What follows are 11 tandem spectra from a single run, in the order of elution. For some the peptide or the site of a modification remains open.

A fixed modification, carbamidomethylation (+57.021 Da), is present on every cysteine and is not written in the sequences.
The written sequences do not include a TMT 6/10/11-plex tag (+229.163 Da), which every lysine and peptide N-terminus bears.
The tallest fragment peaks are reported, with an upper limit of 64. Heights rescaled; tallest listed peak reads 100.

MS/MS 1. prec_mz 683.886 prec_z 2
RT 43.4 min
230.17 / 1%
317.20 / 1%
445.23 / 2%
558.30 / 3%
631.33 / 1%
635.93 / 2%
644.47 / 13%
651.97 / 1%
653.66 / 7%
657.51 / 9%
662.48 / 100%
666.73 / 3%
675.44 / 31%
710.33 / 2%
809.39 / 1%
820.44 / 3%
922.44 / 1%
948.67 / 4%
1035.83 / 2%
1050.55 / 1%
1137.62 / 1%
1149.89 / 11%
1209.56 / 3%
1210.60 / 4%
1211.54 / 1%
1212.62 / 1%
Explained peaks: y5+ at 710.33 | b1+ +S at 317.20 | b2+ +Q at 445.23 | b3+ +L at 558.30 | b4+ +V at 657.51 | b5+ +Y at 820.44 | b6+ +Q at 948.67
Peptide candidates:
* SQLVYQSR(cit)R - 0.80

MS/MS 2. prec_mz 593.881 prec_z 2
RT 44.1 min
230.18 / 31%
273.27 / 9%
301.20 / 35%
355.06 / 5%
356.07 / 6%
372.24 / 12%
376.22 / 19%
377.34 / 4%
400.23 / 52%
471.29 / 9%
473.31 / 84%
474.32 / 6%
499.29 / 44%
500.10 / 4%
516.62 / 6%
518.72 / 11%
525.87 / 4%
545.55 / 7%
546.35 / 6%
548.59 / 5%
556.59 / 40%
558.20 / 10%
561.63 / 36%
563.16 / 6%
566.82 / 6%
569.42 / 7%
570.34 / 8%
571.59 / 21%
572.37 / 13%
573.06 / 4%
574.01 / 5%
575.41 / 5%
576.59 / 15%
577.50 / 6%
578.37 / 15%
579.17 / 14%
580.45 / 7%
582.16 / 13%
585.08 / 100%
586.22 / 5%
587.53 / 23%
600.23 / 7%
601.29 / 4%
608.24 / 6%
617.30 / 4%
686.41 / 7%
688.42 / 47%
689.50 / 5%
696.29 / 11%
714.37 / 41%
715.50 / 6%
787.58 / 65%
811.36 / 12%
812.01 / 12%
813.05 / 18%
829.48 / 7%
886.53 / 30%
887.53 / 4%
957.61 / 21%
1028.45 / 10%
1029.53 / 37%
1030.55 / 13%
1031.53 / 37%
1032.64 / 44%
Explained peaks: y1+ +K at 376.22 | y2+ +P at 473.31 | y3+ +N at 587.53 | y4+ +T at 688.42 | y5+ +V at 787.58 | y6+ +V at 886.53 | b1+ +A at 301.20 | b2+ +V at 400.23 | b3+ +V at 499.29 | b4+ +T at 600.23 | b5+ +N at 714.37 | b6+ +P at 811.36 | y3-H2O+ at 569.42 | y3-NH3+ at 570.34 | a1+ at 273.27 | a2+ at 372.24 | a3+ at 471.29 | a5+ at 686.41 | precursor-H2O++ at 585.08 | y1+ M+1 at 377.34 | y2+ M+1 at 474.32 | b3+ M+1 at 500.10 | b4+ M+1 at 601.29 | y4+ M+1 at 689.50 | b5+ M+1 at 715.50 | y6+ M+1 at 887.53
Peptide candidates:
* AVVTNPK - 0.99
Calculated monoisotopic mass: 1185.7487 Da; Stretches of unproven order: none

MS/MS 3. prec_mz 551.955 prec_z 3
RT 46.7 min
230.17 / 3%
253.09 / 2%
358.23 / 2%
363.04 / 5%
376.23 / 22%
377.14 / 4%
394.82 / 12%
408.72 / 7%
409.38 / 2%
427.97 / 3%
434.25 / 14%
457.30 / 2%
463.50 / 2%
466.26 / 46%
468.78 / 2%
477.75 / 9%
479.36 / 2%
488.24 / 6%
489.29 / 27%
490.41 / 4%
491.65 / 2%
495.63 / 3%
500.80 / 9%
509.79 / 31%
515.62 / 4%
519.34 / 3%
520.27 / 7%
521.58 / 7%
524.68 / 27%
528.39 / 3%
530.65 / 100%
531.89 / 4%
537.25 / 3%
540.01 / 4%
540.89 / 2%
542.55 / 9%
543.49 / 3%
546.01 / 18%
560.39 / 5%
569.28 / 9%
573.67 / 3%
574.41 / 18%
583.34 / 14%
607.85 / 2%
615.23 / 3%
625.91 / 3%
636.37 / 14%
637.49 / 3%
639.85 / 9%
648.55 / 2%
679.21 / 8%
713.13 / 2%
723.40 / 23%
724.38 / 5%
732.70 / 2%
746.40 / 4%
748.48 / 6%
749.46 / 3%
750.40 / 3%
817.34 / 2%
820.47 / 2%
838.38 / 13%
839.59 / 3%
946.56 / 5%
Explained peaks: y1+ +K at 376.23 | y2+ +L at 489.29 | y3+ +F at 636.37 | y4+ +S at 723.40 | y5+ +D at 838.38 | y6++ +H at 488.24 | b3+ +AM(ox)A at 519.34 | b4+ +C at 679.21 | b5++ +H at 408.72 | b6++ +D at 466.26 | b7++ +S at 509.79 | b8++ +F at 583.34 | b9++ +L at 639.85 | b7-H2O++ at 500.80 | b8-H2O++ at 574.41 | precursor-H2O+++ at 546.01 | y1+ M+1 at 377.14 | y2+ M+1 at 490.41 | y3+ M+1 at 637.49 | y4+ M+1 at 724.38
Peptide candidates:
* AM(ox)ACHDSFLK - 0.99
Calculated monoisotopic mass: 1652.8420 Da; Stretches of unproven order: A1-A3

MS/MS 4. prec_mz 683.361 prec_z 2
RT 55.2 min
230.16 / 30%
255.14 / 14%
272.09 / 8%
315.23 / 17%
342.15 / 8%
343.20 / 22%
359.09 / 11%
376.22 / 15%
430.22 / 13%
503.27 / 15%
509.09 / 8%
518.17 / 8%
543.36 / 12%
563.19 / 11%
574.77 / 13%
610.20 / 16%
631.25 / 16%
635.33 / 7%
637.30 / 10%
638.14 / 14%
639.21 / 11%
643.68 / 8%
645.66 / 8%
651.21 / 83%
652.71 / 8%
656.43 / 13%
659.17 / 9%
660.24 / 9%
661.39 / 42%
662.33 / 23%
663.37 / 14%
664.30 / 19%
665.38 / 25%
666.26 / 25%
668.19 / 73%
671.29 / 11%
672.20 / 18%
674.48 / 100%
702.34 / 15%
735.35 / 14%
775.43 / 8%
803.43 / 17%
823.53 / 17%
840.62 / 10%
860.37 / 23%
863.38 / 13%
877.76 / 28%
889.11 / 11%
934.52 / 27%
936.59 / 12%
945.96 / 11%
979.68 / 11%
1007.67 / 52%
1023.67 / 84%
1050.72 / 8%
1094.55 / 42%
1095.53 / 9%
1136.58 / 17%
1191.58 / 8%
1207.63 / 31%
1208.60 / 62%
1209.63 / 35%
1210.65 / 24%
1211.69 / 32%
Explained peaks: y2+ +PR at 272.09 | y5+ +GFS at 563.19 | y6+ +T at 664.30 | y7+ +A at 735.35 | y8+ +Q at 863.38 | y9+ +C at 1023.67 | b1+ +I at 343.20 | b2+ +C at 503.27 | b3+ +Q at 631.25 | b4+ +A at 702.34 | b5+ +T at 803.43 | b6+ +G at 860.37 | b7+ +F at 1007.67 | b8+ +S at 1094.55 | b9+ +P at 1191.58 | y2-NH3+ at 255.14 | y3-NH3+ at 342.15 | a1+ at 315.23 | a5+ at 775.43 | precursor-H2O++ at 674.48 | b8+ M+1 at 1095.53
Peptide candidates:
* ICQATGFSPR - 0.99
Calculated monoisotopic mass: 1364.7074 Da; Stretches of unproven order: none

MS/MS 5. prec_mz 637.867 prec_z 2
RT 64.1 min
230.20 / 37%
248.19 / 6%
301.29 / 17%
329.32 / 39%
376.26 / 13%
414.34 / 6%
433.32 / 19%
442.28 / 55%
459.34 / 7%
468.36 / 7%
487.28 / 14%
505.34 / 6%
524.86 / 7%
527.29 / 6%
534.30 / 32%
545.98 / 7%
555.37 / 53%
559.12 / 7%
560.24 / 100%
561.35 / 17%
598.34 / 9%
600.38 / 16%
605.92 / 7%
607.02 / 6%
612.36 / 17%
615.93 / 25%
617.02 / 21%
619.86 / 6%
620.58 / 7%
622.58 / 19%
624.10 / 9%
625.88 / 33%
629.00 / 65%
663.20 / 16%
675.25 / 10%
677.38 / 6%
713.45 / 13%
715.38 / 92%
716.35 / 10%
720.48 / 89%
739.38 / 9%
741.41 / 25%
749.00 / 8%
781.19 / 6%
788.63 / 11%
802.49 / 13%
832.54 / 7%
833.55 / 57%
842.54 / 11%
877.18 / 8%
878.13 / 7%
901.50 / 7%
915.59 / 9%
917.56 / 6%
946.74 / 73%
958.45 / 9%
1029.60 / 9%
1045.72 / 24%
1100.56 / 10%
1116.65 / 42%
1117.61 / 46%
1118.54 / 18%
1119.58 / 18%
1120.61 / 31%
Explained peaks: y5+ at 560.24 | y6+ +D at 675.25 | y7+ +I at 788.63 | y8+ +L at 901.50 | y9+ +G at 958.45 | b3+ +SGL at 487.28 | b4+ +I at 600.38 | b5+ +D at 715.38 | b6+ +S at 802.49 | b7+ +L at 915.59 | b8+ +N at 1029.60 | b9+ +A at 1100.56 | a3+ at 459.34 | precursor-H2O++ at 629.00 | y5+ M+1 at 561.35 | b5+ M+1 at 716.35
Peptide candidates:
* SGLIDSLNAR - 0.99
Calculated monoisotopic mass: 1273.7193 Da; Stretches of unproven order: none

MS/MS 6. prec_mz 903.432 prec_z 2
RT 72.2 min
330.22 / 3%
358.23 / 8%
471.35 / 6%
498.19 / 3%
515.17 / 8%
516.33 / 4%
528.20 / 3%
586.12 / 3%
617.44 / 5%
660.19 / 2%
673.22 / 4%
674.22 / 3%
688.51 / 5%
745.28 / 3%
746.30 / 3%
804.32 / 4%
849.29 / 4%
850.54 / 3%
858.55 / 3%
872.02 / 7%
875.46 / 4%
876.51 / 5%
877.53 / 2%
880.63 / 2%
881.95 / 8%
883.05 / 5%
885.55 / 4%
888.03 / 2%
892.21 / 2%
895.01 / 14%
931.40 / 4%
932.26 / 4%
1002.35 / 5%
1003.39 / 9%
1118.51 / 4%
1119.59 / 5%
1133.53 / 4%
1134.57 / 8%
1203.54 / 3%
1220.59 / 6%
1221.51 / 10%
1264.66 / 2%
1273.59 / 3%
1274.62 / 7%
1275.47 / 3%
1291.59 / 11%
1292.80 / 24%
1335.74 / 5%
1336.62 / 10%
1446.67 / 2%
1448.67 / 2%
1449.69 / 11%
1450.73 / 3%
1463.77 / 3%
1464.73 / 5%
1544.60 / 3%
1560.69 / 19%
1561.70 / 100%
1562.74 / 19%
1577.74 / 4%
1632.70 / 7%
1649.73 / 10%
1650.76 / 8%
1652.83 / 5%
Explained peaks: y5+ at 515.17 | y7+ +SA at 673.22 | y8+ +M at 804.32 | y9+ +A at 875.46 | y11+ +GW at 1118.51 | y14+ +LGC at 1448.67 | b1+ +Q at 358.23 | b2+ +L at 471.35 | b3+ +G at 528.20 | b4+ +C at 688.51 | b5+ +G at 745.28 | b6+ +W at 931.40 | b7+ +A at 1002.35 | b8+ +M at 1133.53 | b9+ +S at 1220.59 | b10+ +A at 1291.59 | b13+ +PGN(deam) at 1560.69 | y5-NH3+ at 498.19 | b9-NH3+ at 1203.54 | b10-H2O+ at 1273.59 | b10-NH3+ at 1274.62 | a1+ at 330.22 | y5+ M+1 at 516.33 | b10-NH3+ M+1 at 1275.47
Peptide candidates:
* QLGCGWAMSAPGN(deam)AR - 0.95
Calculated monoisotopic mass: 1804.8552 Da; Stretches of unproven order: P11-N13, A14-R15

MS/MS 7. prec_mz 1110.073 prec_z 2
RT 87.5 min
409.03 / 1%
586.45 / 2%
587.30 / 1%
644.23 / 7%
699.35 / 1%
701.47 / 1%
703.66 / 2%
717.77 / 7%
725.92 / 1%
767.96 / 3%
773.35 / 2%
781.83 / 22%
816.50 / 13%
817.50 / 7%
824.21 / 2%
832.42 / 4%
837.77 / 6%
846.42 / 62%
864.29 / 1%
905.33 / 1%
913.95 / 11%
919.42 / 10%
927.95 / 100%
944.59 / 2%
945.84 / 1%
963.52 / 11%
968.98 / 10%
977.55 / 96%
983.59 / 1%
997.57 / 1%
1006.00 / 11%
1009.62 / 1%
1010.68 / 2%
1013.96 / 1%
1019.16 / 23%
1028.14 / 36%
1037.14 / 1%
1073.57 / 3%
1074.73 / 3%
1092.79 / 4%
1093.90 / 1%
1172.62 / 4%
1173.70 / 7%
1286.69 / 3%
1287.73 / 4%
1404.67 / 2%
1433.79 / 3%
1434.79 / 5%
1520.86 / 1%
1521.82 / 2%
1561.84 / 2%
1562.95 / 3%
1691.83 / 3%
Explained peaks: b3+ +NKD at 816.50 | b5+ +QE at 1073.57 | b6+ +V at 1172.62 | b7+ +N at 1286.69 | b8+ +F at 1433.79 | b9+ +Q at 1561.84 | b9++ at 781.83 | b10++ +E at 846.42 | b11++ +Y at 927.95 | b3+ M+1 at 817.50
Peptide candidates:
* NKDQEVNFQEYVTF - 0.99
Calculated monoisotopic mass: 2218.1312 Da; Stretches of unproven order: N1-D3, Q4-E5, V12-F14

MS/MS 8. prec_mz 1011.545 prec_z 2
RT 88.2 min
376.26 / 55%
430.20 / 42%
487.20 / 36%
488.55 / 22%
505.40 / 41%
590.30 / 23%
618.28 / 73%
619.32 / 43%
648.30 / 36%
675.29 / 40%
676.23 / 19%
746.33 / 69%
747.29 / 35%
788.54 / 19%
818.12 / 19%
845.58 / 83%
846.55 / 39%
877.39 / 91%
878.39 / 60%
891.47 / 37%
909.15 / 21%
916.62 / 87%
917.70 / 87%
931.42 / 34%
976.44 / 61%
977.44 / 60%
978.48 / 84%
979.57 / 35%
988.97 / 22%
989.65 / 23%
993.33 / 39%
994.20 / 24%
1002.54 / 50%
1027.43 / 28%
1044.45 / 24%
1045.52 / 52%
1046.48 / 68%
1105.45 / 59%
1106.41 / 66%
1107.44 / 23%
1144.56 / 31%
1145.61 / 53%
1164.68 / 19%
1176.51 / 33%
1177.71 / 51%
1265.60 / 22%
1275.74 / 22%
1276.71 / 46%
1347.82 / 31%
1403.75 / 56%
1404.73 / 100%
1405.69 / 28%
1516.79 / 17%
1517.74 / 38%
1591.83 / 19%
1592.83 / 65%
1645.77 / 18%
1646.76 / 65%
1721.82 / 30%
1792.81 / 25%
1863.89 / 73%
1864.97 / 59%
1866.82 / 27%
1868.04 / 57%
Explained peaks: y1+ +K at 376.26 | y2+ +E at 505.40 | y5+ +GLL at 788.54 | y6+ +G at 845.58 | y7+ +A at 916.62 | y8+ +E at 1045.52 | y9+ +V at 1144.56 | y10+ +M at 1275.74 | y12+ +GA at 1403.75 | y14+ +GM at 1591.83 | b2+ +AE at 430.20 | b3+ +G at 487.20 | b5+ +MG at 675.29 | b6+ +A at 746.33 | b7+ +M at 877.39 | b8+ +V at 976.44 | b9+ +E at 1105.45 | b10+ +A at 1176.51 | b14+ at 1516.79 | b15+ +E at 1645.77 | a4+ at 590.30 | b4+ or y3+ at 618.28 | b5+ M+1 at 676.23 | b6+ M+1 at 747.29 | y6+ M+1 at 846.55 | b7+ M+1 at 878.39
Peptide candidates:
* AEGMGAMVEAGGLLEK at M+1 - 0.99
Calculated monoisotopic mass: 2020.0739 Da; Stretches of unproven order: A1-E2, G12-L14

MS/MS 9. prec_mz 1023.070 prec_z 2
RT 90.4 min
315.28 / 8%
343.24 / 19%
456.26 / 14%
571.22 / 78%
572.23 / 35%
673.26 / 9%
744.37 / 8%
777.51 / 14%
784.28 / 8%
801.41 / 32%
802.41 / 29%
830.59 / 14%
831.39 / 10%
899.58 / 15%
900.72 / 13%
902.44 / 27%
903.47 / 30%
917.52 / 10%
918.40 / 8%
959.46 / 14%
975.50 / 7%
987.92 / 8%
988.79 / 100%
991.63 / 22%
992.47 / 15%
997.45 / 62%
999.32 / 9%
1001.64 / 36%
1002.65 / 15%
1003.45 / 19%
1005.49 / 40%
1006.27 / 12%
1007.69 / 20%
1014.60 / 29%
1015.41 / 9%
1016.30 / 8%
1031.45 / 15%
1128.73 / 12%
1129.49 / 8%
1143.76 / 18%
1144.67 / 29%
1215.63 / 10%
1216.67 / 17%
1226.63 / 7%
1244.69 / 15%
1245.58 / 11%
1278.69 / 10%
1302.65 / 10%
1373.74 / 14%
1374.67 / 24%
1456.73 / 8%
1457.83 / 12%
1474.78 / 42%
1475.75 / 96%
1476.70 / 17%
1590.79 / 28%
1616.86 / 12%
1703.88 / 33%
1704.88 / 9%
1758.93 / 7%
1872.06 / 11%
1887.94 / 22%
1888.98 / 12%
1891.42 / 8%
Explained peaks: y6+ at 744.37 | y7+ +G at 801.41 | y8+ +T at 902.44 | y10+ +LI at 1128.73 | y11+ +S at 1215.63 | y13+ +GT at 1373.74 | y14+ +T at 1474.78 | b1+ +I at 343.24 | b2+ +L at 456.26 | b3+ +D at 571.22 | b6+ +TGT at 830.59 | b7+ +S at 917.52 | b9+ +LI at 1143.76 | b10+ +T at 1244.69 | y7-NH3+ at 784.28 | y14-H2O+ at 1456.73 | y14-NH3+ at 1457.83 | b7-H2O+ at 899.58 | b10-H2O+ at 1226.63 | a1+ at 315.28 | b3+ M+1 at 572.23 | b10+ M+1 at 1245.58
Peptide candidates:
* ILDTGTSLITGPTEEIR - 0.99
Calculated monoisotopic mass: 2044.1255 Da; Stretches of unproven order: G5-T6, P12-R17

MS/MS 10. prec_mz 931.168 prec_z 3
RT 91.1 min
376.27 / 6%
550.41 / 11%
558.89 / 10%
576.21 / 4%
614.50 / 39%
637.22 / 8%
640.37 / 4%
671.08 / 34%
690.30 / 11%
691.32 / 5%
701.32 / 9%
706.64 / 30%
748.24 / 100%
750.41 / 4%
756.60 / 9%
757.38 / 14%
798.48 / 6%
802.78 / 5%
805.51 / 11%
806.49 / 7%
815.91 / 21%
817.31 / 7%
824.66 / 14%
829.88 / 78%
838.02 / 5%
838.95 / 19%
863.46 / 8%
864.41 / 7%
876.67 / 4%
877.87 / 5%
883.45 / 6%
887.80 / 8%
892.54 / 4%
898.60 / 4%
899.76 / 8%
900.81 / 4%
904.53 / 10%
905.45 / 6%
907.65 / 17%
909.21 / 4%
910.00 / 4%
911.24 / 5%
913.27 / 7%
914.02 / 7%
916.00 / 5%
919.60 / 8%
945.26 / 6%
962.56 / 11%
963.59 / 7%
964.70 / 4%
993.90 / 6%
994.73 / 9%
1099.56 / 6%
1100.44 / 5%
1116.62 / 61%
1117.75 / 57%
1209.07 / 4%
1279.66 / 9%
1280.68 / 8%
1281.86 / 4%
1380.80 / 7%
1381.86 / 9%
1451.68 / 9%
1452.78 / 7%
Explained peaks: y1+ +K at 376.27 | y5+ at 805.51 | y6+ +V at 904.53 | y8+ +PD at 1116.62 | y8++ at 558.89 | y9+ +Y at 1279.66 | y9++ at 640.37 | y10+ +T at 1380.80 | y11+ +A at 1451.68 | b3+ +EYD at 637.22 | b4+ +L at 750.41 | b5+ +I at 863.46 | b6+ +V at 962.56 | b7++ +H at 550.41 | b8++ +Q at 614.50 | b9++ +L at 671.08 | b10++ +A at 706.64 | b12++ +TY at 838.95 | b11++ or y18+++ at 757.38 | b12-H2O++ or b12-NH3++ at 829.88 | y5+ M+1 at 806.49 | y6+ M+1 at 905.45 | b6+ M+1 at 963.59 | y9+ M+1 at 1280.68 | y11+ M+1 at 1452.78
Peptide candidates:
* EYDLIVHQLATYPDVNN(deam)SIK - 0.60
* EYDLIVHQLATYPDVN(deam)NSIK - 0.40
Positional isomers that this scan does not fully resolve.

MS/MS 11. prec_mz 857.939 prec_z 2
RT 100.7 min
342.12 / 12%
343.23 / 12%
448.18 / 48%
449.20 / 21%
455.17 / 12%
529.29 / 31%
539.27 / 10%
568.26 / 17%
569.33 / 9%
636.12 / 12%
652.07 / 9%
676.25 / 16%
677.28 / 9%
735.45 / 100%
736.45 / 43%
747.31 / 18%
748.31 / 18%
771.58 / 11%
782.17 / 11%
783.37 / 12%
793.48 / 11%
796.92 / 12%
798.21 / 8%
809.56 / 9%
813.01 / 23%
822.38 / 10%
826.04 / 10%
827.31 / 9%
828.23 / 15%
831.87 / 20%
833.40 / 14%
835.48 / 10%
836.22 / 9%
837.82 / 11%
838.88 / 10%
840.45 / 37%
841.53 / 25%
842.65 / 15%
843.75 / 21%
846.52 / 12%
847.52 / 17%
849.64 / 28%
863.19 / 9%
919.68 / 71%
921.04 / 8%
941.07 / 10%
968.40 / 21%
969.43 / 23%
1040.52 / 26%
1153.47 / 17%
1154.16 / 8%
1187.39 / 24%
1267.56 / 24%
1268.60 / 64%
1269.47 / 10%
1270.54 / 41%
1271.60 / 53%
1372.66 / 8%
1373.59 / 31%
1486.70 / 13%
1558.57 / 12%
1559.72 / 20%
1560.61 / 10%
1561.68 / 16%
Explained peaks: nothing assigned
Peptide candidates: unidentified

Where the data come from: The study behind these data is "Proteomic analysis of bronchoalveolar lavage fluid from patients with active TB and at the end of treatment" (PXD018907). The sample was sourced from Homo sapiens. Sample conditions: material: bronchoalveolar lavage fluid supernatant; mixed groups: active TB pretreatment and end of treatment in one TMT set; extract: albumin and IgG depleted, C18 StageTip fractionated peptides; fraction: fraction 5. The enzyme used for digestion was trypsin. MS instrument: Orbitrap Fusion Lumos | fragmentation: CID. Fragment masses are of low resolution, good to about 0.5 m/z.